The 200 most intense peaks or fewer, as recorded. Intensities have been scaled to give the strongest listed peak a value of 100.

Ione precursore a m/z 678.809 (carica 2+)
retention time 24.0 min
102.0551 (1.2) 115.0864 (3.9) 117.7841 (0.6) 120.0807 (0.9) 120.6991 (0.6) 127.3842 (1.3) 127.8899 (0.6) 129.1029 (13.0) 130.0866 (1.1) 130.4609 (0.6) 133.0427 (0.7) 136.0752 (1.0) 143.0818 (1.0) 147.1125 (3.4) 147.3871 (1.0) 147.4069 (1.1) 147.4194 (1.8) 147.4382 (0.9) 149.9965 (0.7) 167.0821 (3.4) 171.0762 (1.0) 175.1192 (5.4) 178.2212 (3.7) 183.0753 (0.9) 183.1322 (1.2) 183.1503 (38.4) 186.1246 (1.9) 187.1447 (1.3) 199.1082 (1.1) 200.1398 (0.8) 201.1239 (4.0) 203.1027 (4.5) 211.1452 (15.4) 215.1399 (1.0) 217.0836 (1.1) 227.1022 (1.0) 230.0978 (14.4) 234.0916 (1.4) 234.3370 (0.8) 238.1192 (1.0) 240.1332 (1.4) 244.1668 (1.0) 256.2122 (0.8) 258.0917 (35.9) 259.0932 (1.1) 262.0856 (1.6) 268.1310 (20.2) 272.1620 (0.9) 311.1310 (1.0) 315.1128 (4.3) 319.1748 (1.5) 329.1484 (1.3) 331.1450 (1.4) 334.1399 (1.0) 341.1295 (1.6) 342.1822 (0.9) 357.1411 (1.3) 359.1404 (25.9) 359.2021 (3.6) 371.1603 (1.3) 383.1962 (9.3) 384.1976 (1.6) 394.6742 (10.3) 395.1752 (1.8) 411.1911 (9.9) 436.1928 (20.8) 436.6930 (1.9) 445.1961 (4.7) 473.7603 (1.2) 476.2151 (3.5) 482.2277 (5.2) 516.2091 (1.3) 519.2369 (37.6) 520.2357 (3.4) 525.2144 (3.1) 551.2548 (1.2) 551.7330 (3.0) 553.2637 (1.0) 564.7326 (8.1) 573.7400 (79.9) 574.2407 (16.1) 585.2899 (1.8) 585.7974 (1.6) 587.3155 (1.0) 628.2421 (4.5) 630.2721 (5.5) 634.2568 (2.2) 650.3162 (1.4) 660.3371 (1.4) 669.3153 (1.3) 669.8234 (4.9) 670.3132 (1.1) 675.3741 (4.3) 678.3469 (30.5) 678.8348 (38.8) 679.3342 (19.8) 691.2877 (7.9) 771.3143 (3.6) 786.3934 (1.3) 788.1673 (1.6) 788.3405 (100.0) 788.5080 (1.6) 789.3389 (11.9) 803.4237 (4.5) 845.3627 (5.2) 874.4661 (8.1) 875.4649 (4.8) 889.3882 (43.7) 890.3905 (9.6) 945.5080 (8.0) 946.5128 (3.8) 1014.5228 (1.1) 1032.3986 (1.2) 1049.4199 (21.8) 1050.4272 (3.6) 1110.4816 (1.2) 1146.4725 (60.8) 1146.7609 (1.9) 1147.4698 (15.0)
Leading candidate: PLPC[+57.0215]TPGDC[+57.0215]PSR
Estimated probability: 0.99
Mods: carbamidomethylation on C4 and carbamidomethylation on C9
Chemical formula: C55H89N17O19S2
Monoisotopic mass: 1355.5962 Da
Backbone bonds with an ion: 9 of 11
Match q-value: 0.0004
Observed mass: 1355.603 Da
Order not fixed by the main ion series: P1-L2, P10-S11
Ions assigned: y7 at 788.3405, y10²⁺ at 573.7400, y10 at 1146.4725, y8 at 889.3882, a2 at 183.1503, y4 at 519.2369, PC[+57.0215] internal at 258.0917, PC[+57.0215]T internal at 359.1404, y9 at 1049.4199, y8-H2O²⁺ at 436.1928, y10²⁺ isotope at 574.2407, b2 at 211.1452, y10 isotope at 1147.4698, PC[+57.0215]-CO internal at 230.0978, y7 isotope at 789.3389, y7²⁺ at 394.6742, y8 isotope at 890.3905, y10-H2O²⁺ at 564.7326, y6 at 691.2877, y1 at 175.1192, y8²⁺ at 445.1961, PC[+57.0215]TPGD internal at 628.2421, y7-NH3 at 771.3143, y3 at 359.2021, y9 isotope at 1050.4272, y4 isotope at 520.2357, y9²⁺ at 525.2144, y5 at 634.2568, y8-H2O²⁺ isotope at 436.6930, y7²⁺ isotope at 395.1752, PC[+57.0215]T-H2O internal at 341.1295, C[+57.0215]T internal at 262.0856, C[+57.0215]T-CO internal at 234.0916, TPGD internal at 371.1603, y9-H2O²⁺ at 516.2091, y9-NH3 at 1032.3986, PC[+57.0215] internal isotope at 259.0932, TP internal at 199.1082, y3-NH3 at 342.1822, imm C(cam) at 133.0427

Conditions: The sample: run type: standard; material: synthetic tryptic peptide pool. Peptides were fragmented with HCD and the spectra were recorded on Orbitrap Fusion ETD. Material: synthetic peptides.